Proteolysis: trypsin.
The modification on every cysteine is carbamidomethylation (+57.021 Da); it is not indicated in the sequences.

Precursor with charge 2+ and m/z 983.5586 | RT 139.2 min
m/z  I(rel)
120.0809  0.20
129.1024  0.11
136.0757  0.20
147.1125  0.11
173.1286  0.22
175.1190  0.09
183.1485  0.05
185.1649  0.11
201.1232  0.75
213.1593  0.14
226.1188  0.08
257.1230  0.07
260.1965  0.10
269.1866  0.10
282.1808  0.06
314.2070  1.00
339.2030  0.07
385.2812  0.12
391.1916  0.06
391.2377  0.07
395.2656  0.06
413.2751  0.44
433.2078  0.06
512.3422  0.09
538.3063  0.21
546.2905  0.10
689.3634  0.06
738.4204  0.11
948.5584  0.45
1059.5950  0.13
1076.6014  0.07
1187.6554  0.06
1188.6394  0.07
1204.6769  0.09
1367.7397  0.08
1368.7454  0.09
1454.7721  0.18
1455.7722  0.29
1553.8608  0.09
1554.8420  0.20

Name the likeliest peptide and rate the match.
SLLVVSYQQPLSIFMLK
ID confidence: almost certain, 99%
Other contenders: none

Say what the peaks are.
120.0809 → immonium F
129.1024 → y1-H2O
136.0757 → immonium Y
147.1125 → y1
173.1286 → a2
185.1649 → int. LV-CO
201.1232 → b2
213.1593 → int. LV
226.1188 → int. QP
257.1230 → int. QQ
260.1965 → y2
314.2070 → b3
339.2030 → int. QPL
385.2812 → a4
391.2377 → y3
395.2656 → b4-H2O
413.2751 → b4
512.3422 → b5
538.3063 → y4
689.3634 → int. PLSIFM
738.4204 → y6
948.5584 → y8
1059.5950 → y9-NH3
1187.6554 → y10-NH3
1204.6769 → y10
1367.7397 → y11
1368.7454 → y11 iso1
1454.7721 → y12
1455.7722 → y12 iso1

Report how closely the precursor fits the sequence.
With a calculated m/z of 983.5577, the error comes to +0.9 ppm.